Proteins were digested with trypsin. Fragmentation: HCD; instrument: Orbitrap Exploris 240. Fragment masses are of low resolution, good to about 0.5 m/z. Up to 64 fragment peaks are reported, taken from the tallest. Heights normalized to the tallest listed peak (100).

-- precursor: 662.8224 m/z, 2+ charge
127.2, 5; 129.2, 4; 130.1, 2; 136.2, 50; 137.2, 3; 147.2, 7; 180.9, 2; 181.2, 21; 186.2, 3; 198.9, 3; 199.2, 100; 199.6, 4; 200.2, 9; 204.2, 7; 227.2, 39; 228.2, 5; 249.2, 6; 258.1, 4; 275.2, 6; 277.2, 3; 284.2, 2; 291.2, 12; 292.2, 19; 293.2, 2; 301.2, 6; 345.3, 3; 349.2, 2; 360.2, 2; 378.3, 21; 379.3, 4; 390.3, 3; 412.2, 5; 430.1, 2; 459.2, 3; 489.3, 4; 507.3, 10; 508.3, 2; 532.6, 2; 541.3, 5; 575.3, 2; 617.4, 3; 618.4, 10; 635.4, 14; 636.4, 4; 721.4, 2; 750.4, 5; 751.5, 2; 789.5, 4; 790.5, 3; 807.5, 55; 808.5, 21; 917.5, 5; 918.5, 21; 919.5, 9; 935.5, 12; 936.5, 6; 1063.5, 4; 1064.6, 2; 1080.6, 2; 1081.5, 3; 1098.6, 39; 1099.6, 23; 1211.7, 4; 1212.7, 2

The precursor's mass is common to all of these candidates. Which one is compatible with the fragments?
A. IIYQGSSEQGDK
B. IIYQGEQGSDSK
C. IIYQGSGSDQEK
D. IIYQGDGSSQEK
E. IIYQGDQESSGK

E fits best. Counting the matched b and y ions gives 10 for A, 10 for B, 9 for C, 10 for D and 14 for E.

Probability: 99%
Peak annotations:
147.2 y1
204.2 y2
291.2 y3
378.3 y4
507.3 y5
635.4 y6
750.4 y7
807.5 y8
935.5 y9
1098.6 y10
1211.7 y11
227.2 b2
390.3 b3
129.2 y1-H2O
186.2 y2-H2O
360.2 y4-H2O
489.3 y5-H2O
617.4 y6-H2O
618.4 y6-NH3
789.5 y8-H2O
917.5 y9-H2O
918.5 y9-NH3
1080.6 y10-H2O
1081.5 y10-NH3
199.2 a2
136.2 imm Y
379.3 y4 13C
508.3 y5 13C
636.4 y6 13C
751.5 y7 13C
808.5 y8 13C
919.5 y9-NH3 13C
936.5 y9 13C
1099.6 y10 13C
1212.7 y11 13C